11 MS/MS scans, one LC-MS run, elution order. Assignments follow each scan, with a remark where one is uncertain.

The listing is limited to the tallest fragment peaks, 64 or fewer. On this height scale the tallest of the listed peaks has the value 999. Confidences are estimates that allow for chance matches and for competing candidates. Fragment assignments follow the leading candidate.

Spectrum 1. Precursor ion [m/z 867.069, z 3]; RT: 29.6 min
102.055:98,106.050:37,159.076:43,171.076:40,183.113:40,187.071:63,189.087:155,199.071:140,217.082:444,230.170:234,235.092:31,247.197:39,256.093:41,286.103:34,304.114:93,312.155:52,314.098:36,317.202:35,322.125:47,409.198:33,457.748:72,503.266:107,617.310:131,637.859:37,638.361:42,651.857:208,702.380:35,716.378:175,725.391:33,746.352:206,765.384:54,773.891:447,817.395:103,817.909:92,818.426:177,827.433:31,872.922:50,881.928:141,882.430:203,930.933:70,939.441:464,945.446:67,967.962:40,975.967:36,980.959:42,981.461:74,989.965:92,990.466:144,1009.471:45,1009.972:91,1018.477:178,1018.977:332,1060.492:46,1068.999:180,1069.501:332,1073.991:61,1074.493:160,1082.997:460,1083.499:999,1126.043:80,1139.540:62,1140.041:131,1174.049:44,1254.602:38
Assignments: 106.05 = y(1) | 235.09 = y(2) | 322.13 = y(3) | 317.20 = b(1) | 503.27 = b(3) | 617.31 = b(4) | 746.35 = b(5) | 817.40 = b(6) | 945.45 = b(7) | 651.86 = b(8)(2+) | 716.38 = b(9)(2+) | 773.89 = b(10)(2+) | 881.93 = b(12)(2+) | 939.44 = b(13)(2+) | 989.97 = b(14)(2+) | 1018.48 = b(15)(2+) | 1083.00 = b(16)(2+) | 1139.54 = b(17)(2+) | 217.08 = y(2)-H2O | 304.11 = y(3)-H2O | 765.38 = b(10)-NH3(2+) | 872.92 = b(12)-H2O(2+) | 930.93 = b(13)-NH3(2+) | 980.96 = b(14)-H2O(2+) | 981.46 = b(14)-NH3(2+) | 1009.47 = b(15)-H2O(2+) | 1009.97 = b(15)-NH3(2+) | 1073.99 = b(16)-H2O(2+) | 1074.49 = b(16)-NH3(2+) | 1174.05 = b(18)-H2O(2+) | 159.08 = TG internal | 187.07 = GE internal | 102.06 = Imm-E | 230.17 = intact tag | 882.43 = b(12)(2+) M+1 | 990.47 = b(14)(2+) M+1 | 1018.98 = b(15)(2+) M+1 | 1083.50 = b(16)(2+) M+1 | 1140.04 = b(17)(2+) M+1
Candidate peptides: {"(tmt)-SGENEAQK(tmt)EDSEDTGELSES": "very strong"}
Calculated mass: 2598.1822 Da
Bonds covered: 17 of 19

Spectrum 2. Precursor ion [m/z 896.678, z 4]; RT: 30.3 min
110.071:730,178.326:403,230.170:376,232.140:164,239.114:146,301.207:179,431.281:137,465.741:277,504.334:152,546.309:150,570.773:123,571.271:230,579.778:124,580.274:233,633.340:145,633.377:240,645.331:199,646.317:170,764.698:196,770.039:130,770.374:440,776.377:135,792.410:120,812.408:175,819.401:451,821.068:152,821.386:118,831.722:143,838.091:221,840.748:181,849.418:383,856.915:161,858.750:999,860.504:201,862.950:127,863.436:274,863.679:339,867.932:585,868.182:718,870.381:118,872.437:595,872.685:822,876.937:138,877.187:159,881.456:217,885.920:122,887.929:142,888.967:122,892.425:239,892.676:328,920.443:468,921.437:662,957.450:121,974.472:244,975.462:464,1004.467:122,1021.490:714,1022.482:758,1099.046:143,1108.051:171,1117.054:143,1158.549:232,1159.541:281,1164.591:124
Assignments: 232.14 = y(2) | 645.33 = y(6) | 920.44 = y(9) | 1021.49 = y(10) | 1158.55 = y(11) | 579.78 = y(11)(2+) | 301.21 = b(1) | 546.31 = b(4) | 633.34 = b(5) | 819.40 = b(7) | 885.92 = b(14)(2+) | 921.44 = b(15)(2+) | 1004.47 = y(10)-NH3 | 570.77 = y(11)-H2O(2+) | 571.27 = y(11)-NH3(2+) | 975.46 = b(9)-H3PO4 | 1108.05 = b(20)-H3PO4(2+) | 1164.59 = b(21)-H3PO4(2+) | 892.43 = p-NH3(4+) | 110.07 = Imm-H | 230.17 = intact tag | 892.68 = p-NH3(4+) M+1
Candidate peptides: {"(tmt)-ASSASGQ(deam)S(ph)SPGK(tmt)DAAPESSALHTTSSPTSQGR": "strong"}
Calculated mass: 3582.6841 Da
Bonds covered: 11 of 31

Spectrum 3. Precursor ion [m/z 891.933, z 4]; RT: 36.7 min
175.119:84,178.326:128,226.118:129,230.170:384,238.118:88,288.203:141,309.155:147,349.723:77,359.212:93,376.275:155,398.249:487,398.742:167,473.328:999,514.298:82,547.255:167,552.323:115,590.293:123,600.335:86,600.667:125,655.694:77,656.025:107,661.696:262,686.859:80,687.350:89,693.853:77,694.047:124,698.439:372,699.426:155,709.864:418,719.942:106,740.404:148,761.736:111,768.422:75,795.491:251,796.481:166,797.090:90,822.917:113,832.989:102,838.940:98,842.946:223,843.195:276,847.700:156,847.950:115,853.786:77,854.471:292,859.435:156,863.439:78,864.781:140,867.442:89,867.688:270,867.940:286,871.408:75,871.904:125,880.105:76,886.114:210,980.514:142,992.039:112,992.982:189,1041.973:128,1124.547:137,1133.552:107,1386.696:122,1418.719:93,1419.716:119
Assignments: 376.28 = y(1) | 473.33 = y(2) | 698.44 = y(4) | 349.72 = y(4)(2+) | 795.49 = y(5) | 398.25 = y(5)(2+) | 359.21 = b(1) | 871.90 = b(12)(2+) | 1041.97 = b(16)(2+) | 847.70 = b(20)(3+) | 552.32 = y(9)-H2O(2+) | 1418.72 = b(10)-H3PO4 | 709.86 = b(10)-H3PO4(2+) | 822.92 = b(12)-H3PO4(2+) | 992.98 = b(16)-H3PO4(2+) | 226.12 = PAG internal | 309.16 = GGPP internal | 230.17 = intact tag | 1419.72 = b(10)-H3PO4 M+1
Candidate peptides: {"(tmt)-ESPQLHERET(ph)PQ(deam)PEGGPPS(ph)PAGTPPQPK(tmt)": "weak", "(tmt)-ES(ph)PQLHERETPQPEGGPPSPAGT(ph)PPQPK(tmt) isolated at M+1": "very weak", "(tmt)-ES(ph)PQLHERETPQPEGGPPS(ph)PAGTPPQPK(tmt) isolated at M+1": "very weak", "(tmt)-ESPQLHERET(ph)PQPEGGPPSPAGT(ph)PPQPK(tmt) isolated at M+1": "very weak"}

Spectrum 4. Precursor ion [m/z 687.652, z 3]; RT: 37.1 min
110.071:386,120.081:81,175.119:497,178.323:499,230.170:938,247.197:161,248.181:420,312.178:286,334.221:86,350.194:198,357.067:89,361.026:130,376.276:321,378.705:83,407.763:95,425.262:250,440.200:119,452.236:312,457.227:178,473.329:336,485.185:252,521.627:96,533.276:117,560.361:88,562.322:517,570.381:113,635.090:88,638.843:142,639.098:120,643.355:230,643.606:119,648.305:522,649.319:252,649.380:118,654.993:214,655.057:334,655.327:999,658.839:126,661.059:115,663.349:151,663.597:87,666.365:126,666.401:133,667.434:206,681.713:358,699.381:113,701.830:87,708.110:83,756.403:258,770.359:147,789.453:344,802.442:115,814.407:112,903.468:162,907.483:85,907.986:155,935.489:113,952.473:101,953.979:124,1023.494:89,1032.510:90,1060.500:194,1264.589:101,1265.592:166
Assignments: 175.12 = y(1) | 312.18 = y(2) | 425.26 = y(3) | 562.32 = y(4) | 699.38 = y(5) | 350.19 = y(5)(2+) | 756.40 = y(6) | 378.71 = y(6)(2+) | 903.47 = y(7) | 452.24 = y(7)(2+) | 1032.51 = y(8) | 533.28 = b(3) | 648.31 = b(4) | 1060.50 = b(8)-H3PO4 | 1264.59 = b(10)-H3PO4 | 654.99 = p-H3PO4(3+) | 110.07 = Imm-H | 120.08 = Imm-F | 230.17 = intact tag
Candidate peptides: {"(tmt)-SSEDLS(ph)TEFGHHIHR": "moderate", "(tmt)-SSEDLST(ph)EFGHHIHR": "very weak"}

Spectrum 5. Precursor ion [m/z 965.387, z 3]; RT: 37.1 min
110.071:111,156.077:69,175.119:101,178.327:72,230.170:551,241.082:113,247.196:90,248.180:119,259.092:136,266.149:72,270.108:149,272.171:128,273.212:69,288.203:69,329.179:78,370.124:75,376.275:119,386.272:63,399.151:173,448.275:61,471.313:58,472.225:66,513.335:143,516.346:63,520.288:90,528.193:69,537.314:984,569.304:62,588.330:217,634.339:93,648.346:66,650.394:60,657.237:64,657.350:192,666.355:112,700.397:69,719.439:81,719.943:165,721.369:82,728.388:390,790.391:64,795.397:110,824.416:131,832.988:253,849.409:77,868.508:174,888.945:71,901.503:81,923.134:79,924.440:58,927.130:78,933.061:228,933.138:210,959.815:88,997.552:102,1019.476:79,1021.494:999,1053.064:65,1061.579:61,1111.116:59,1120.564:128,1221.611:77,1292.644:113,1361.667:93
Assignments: 156.08 = y(1) | 513.34 = y(2) | 650.39 = y(3) | 472.23 = y(6)(2+) | 448.28 = b(2) | 634.34 = b(4) | 721.37 = b(5) | 790.39 = b(6)-H3PO4 | 273.21 = a(1) | 110.07 = Imm-H | 230.17 = intact tag
Candidate peptides: {"(tmt)-AFGESS(ph)TESDEDEEEGC(mmts)SHK(tmt)H": "weak", "(tmt)-AFGESST(ph)ESDEDEEEGC(mmts)SHK(tmt)H": "very weak", "(tmt)-AFGESSTES(ph)DEDEEEGC(mmts)SHK(tmt)H": "very weak"}

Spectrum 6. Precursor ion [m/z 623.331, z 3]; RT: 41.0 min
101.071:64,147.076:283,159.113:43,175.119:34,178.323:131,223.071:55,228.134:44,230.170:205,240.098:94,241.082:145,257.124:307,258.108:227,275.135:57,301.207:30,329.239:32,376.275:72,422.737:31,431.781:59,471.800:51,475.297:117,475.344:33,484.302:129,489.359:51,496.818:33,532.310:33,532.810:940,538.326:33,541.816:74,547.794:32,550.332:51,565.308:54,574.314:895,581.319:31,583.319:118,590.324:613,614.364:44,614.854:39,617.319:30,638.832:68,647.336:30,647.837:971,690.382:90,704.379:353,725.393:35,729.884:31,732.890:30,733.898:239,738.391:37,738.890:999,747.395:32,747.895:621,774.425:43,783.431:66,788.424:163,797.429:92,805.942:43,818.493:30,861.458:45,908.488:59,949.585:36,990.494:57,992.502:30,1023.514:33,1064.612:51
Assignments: 147.08 = y(1) | 275.14 = y(2) | 574.31 = y(5) | 431.78 = b(3)(2+) | 949.59 = b(4) | 475.30 = b(4)(2+) | 1064.61 = b(5) | 532.81 = b(5)(2+) | 590.32 = b(6)(2+) | 647.84 = b(7)(2+) | 704.38 = b(8)(2+) | 747.90 = b(9)(2+) | 797.43 = b(10)(2+) | 861.46 = b(11)(2+) | 257.12 = y(2)-H2O | 258.11 = y(2)-NH3 | 581.32 = b(6)-H2O(2+) | 638.83 = b(7)-H2O(2+) | 738.89 = b(9)-H2O(2+) | 788.42 = b(10)-H2O(2+) | 228.13 = VQ internal | 101.07 = Imm-Q | 230.17 = intact tag
Candidate peptides: {"(tmt)-K(tmt)QFSDDDLSVQQ": "very strong"}
Calculated mass: 1866.9729 Da
Bonds covered: 9 of 11

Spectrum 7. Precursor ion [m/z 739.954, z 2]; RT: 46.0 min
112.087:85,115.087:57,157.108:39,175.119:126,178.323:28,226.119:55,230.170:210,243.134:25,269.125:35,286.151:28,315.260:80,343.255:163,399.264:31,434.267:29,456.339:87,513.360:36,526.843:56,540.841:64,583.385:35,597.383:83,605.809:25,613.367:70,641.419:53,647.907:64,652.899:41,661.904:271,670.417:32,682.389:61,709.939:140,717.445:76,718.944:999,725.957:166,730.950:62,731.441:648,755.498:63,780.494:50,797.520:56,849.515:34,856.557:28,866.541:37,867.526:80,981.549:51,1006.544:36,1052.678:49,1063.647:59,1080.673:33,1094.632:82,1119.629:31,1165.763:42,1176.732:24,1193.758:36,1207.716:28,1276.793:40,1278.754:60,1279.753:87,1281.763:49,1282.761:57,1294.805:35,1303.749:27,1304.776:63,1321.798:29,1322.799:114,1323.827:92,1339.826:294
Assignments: none
Candidate peptides: unidentified

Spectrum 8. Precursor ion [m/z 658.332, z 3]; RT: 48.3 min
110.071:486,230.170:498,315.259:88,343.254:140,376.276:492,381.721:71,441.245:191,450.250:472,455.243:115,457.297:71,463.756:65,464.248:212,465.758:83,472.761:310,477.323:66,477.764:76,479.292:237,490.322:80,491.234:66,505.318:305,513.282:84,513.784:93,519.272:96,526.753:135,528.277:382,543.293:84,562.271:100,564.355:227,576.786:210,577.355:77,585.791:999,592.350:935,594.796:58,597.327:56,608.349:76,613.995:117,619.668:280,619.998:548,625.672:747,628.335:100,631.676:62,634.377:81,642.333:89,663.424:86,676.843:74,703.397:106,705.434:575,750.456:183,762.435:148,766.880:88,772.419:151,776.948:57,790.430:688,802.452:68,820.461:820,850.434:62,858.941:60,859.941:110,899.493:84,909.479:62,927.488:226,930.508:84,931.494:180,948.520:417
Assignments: 376.28 = y(1) | 505.32 = y(2) | 343.25 = b(1) | 490.32 = b(2) | 577.36 = b(3) | 634.38 = b(4) | 594.80 = b(9)(2+) | 802.45 = y(5)-H3PO4 | 930.51 = y(6)-H3PO4 | 465.76 = y(6)-H3PO4(2+) | 766.88 = y(12)-H3PO4(2+) | 703.40 = b(5)-H2O | 790.43 = b(6)-H2O | 927.49 = b(7)-H2O | 464.25 = b(7)-H2O(2+) | 528.28 = b(8)-H2O(2+) | 585.79 = b(9)-H2O(2+) | 642.33 = b(10)-H2O(2+) | 315.26 = a(1) | 625.67 = p-H3PO4(3+) | 110.07 = Imm-H | 230.17 = intact tag
Candidate peptides: {"(tmt)-IFSGSSHQDLS(ph)Q(deam)K(tmt)": "weak", "(tmt)-IFSGS(ph)SHQDLSQK(tmt) isolated at M+1": "very weak", "(tmt)-IFSGSS(ph)HQDLSQK(tmt) isolated at M+1": "very weak"}

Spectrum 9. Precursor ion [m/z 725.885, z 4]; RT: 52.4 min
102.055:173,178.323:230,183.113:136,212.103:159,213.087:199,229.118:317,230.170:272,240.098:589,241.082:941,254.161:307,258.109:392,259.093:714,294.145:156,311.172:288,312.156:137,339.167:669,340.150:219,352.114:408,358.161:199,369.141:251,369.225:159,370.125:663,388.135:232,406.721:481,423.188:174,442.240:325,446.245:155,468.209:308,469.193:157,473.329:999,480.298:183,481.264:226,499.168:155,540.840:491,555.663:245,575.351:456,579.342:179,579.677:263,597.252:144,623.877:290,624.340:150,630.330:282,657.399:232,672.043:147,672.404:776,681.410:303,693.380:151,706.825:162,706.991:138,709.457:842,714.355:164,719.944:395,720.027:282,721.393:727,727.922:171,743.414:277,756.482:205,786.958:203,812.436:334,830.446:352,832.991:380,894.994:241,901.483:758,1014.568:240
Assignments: 473.33 = y(2) | 756.48 = y(5) | 540.84 = y(8)(2+) | 624.34 = y(9)(2+) | 721.39 = y(11)(2+) | 481.26 = y(11)(3+) | 446.25 = b(2) | 630.33 = b(4) | 743.41 = b(5) | 830.45 = b(6) | 901.48 = b(7) | 1014.57 = b(8) | 575.35 = y(9)-H3PO4(2+) | 623.88 = y(10)-H3PO4(2+) | 672.40 = y(11)-H3PO4(2+) | 786.96 = y(13)-H3PO4(2+) | 894.99 = y(15)-H3PO4(2+) | 812.44 = b(6)-H2O | 102.06 = Imm-E | 230.17 = intact tag
Candidate peptides: {"(tmt)-ESPSLSALSETQPPS(ph)PARPSVPK(tmt)": "very strong"}
Calculated mass: 2899.5098 Da
Bonds covered: 11 of 22

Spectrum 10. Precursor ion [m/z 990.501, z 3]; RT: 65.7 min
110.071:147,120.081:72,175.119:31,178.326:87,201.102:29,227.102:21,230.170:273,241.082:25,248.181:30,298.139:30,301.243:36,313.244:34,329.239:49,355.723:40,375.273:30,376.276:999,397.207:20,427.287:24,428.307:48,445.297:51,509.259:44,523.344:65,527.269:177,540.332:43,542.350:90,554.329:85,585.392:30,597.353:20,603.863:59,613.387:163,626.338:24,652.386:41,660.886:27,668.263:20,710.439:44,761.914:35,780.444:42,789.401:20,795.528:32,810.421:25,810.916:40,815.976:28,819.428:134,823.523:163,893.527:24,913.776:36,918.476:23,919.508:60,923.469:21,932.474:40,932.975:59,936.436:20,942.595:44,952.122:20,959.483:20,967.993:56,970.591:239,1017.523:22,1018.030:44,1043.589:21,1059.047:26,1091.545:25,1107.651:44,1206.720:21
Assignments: 376.28 = y(1) | 527.27 = y(2) | 626.34 = y(3) | 789.40 = y(4) | 936.44 = y(5) | 329.24 = b(1) | 428.31 = b(2) | 542.35 = b(3) | 613.39 = b(4) | 710.44 = b(5) | 823.52 = b(6) | 970.59 = b(7) | 1107.65 = b(8) | 554.33 = b(8)(2+) | 1206.72 = b(9) | 603.86 = b(9)(2+) | 660.89 = b(10)(2+) | 761.91 = b(12)(2+) | 819.43 = b(13)(2+) | 932.47 = b(15)(2+) | 967.99 = b(16)(2+) | 1017.52 = b(17)(2+) | 509.26 = y(2)-H2O | 810.42 = b(13)-H2O(2+) | 810.92 = b(13)-NH3(2+) | 923.47 = b(15)-H2O(2+) | 959.48 = b(16)-NH3(2+) | 301.24 = a(1) | 585.39 = a(4) | 795.53 = a(6) | 942.60 = a(7) | 227.10 = PE internal | 298.14 = PEA internal | 397.21 = PEAV internal | 110.07 = Imm-H | 120.08 = Imm-F | 230.17 = intact tag | 932.98 = b(15)(2+) M+1 | 1018.03 = b(17)(2+) M+1
Candidate peptides: {"(tmt)-VVNAPIFHVNSDDPEAVM(ox)YVC(triox)K(tmt)": "strong"}
Calculated mass: 2968.4716 Da
Bonds covered: 19 of 21

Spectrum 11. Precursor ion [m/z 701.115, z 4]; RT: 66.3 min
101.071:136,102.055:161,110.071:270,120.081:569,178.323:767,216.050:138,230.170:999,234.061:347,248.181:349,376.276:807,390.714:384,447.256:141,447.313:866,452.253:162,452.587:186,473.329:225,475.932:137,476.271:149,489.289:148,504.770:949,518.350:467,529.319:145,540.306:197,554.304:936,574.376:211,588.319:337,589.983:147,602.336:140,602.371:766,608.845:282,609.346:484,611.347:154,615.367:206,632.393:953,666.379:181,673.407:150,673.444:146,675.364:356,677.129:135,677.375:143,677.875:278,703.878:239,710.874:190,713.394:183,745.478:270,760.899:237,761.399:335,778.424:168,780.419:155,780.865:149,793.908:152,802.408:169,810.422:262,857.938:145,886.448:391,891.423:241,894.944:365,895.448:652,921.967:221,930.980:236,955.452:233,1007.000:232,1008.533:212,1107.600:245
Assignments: none
Candidate peptides: unknown

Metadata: Sample source (organism): Mus musculus. Digest: trypsin. Note that the instrument was Orbitrap Fusion Lumos.